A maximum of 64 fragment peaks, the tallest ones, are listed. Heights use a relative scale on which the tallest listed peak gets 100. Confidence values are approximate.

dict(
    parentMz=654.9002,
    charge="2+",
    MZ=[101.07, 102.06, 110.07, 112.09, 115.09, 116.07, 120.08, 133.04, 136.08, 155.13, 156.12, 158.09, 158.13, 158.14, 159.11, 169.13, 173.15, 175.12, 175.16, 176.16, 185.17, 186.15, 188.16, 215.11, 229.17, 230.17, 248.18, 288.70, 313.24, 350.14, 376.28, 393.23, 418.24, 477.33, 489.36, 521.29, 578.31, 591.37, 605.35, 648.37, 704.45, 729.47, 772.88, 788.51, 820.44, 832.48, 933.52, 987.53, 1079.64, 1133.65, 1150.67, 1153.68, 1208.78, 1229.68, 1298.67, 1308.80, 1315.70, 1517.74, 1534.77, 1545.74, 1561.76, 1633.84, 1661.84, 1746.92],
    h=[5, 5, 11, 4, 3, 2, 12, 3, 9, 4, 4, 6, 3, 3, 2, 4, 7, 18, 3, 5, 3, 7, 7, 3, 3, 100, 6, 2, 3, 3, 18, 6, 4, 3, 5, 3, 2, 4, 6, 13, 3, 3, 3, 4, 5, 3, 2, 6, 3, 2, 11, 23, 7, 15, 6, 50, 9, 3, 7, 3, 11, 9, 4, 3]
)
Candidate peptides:
  [+229.1629]-YQGLEIK[+229.1629] (probable, 90%)
Formula: C55[13C]8H103N11[15N]2O16 | Mass error: +0.3 ppm | Intensity explained: 42% | Bonds covered: 5 of 6 | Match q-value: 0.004 | Source protein: Targeting protein for Xklp2 (TPX2, Q9ULW0) | Residues: 721-727 | Species: Homo sapiens | Observed mass: 1307.786 Da
Explained peaks:
376.28	y1
489.36	y2
788.51	y5
393.23	b1
521.29	b2
578.31	b3
820.44	b5
933.52	b6
1308.80	precursor
101.07	immonium Q
102.06	immonium E
136.08	immonium Y
230.17	cleaved tag

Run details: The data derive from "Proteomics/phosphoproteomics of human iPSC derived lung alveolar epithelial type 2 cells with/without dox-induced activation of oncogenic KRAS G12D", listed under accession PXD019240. In terms of species, the sample is from Homo sapiens. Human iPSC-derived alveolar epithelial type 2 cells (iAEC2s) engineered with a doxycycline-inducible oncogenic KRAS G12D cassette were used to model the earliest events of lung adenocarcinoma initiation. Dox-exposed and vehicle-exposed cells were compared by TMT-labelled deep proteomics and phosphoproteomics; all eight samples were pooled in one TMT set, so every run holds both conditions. Sample details: strain: iPSC line with NKX2-1 GFP and SFTPC tdTomato reporters; material: iPSC-derived alveolar epithelial type 2 cells; genotype: doxycycline-inducible KRAS G12D in AAVS1; extract: whole proteome; tmt mix: doxycycline vs vehicle. Proteolysis was carried out with trypsin. MS instrument: Q Exactive HF-X. Fragments with a clear isotope pattern were recalculated as singly charged ions.